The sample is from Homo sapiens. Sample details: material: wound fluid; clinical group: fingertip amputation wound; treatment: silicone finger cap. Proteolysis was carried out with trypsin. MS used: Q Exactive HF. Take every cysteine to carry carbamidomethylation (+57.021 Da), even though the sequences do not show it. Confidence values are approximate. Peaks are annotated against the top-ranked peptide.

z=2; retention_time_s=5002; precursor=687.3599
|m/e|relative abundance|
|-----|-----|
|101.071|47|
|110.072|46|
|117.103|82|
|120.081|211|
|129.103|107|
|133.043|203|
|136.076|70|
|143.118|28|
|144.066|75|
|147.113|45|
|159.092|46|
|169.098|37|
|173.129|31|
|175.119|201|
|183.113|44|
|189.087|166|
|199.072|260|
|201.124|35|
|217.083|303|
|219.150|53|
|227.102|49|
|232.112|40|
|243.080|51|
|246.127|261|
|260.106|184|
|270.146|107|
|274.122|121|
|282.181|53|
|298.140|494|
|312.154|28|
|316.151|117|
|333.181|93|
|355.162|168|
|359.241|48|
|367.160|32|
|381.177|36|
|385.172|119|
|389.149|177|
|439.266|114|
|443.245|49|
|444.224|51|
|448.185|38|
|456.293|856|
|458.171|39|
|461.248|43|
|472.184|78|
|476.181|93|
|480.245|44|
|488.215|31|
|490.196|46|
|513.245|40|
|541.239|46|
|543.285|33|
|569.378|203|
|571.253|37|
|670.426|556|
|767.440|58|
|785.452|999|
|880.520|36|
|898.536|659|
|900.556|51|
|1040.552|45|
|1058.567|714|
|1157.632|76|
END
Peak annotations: 133.04 (Imm-C(cam)) | 169.10 (internal PA) | 173.13 (internal TV-CO) | 175.12 (y_1) | 183.11 (internal TV-H2O) | 189.09 (a_2) | 199.07 (b_2-H2O) | 201.12 (internal TV) | 217.08 (b_2) | 232.11 (internal VC-CO) | 246.13 (internal CL-CO) | 260.11 (internal VC) | 274.12 (internal CL) | 282.18 (internal LPA) | 298.14 (b_3-H2O) | 316.15 (b_3) | 359.24 (y_3) | 389.15 (internal CLD) | 439.27 (y_4-NH3) | 448.19 (a_4) | 456.29 (y_4) | 458.17 (b_4-H2O) | 476.18 (b_4) | 488.22 (internal VCLD) | 490.20 (internal CLDT) | 569.38 (y_5) | 571.25 (b_5-H2O) | 670.43 (y_6) | 767.44 (y_7-H2O) | 785.45 (y_7) | 880.52 (y_8-H2O) | 898.54 (y_8) | 1040.55 (y_9-H2O) | 1058.57 (y_9) | 1157.63 (y_10)
Candidates:
* DTVCLDTLPALR 99%
Calculated monoisotopic mass: 1372.7021 Da
Intensity explained: 79%
Backbone bonds with an ion: 9 of 11
Stretches of unproven order: D1-T2, A10-L11